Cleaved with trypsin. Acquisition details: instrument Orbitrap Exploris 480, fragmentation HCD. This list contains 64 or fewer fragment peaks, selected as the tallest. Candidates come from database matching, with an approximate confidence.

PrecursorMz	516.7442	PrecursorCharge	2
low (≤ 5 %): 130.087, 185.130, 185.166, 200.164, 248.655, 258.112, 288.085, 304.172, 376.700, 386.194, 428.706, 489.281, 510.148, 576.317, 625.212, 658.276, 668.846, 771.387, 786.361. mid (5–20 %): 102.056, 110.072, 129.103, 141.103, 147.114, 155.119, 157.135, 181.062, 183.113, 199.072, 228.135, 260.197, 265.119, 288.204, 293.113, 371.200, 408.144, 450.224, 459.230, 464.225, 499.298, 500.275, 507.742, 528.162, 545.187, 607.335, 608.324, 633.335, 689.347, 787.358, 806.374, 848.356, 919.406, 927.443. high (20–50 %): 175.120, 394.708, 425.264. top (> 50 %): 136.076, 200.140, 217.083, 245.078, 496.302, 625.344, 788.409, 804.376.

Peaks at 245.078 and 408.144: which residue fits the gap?
The separation is 163.066, consistent with tyrosine (Y) at residue mass 163.063.

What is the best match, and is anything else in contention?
{"DEYEAHIR": "confident, 99%"}

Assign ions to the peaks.
- 102.056: E immonium
- 110.072: H immonium
- 136.076: Y immonium
- 175.120: y1
- 217.083: a2
- 245.078: b2
- 248.655: y4^2
- 265.119: internal EY-CO
- 288.204: y2
- 293.113: internal EY
- 304.172: y5-H2O^2
- 386.194: y6-NH3^2
- 394.708: y6^2
- 408.144: b3
- 425.264: y3
- 450.224: y7-H2O^2
- 459.230: y7^2
- 496.302: y4
- 507.742: precursor-H2O^2
- 607.335: y5-H2O
- 608.324: y5-NH3
- 625.344: y5
- 771.387: y6-NH3
- 788.409: y6

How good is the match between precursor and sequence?
+6.4 ppm, based on a calculated m/z of 516.7409.

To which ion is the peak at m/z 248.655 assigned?
m/z 248.655 is assigned as y4^2, that is, the last 4 residues (AHIR), charge 2+.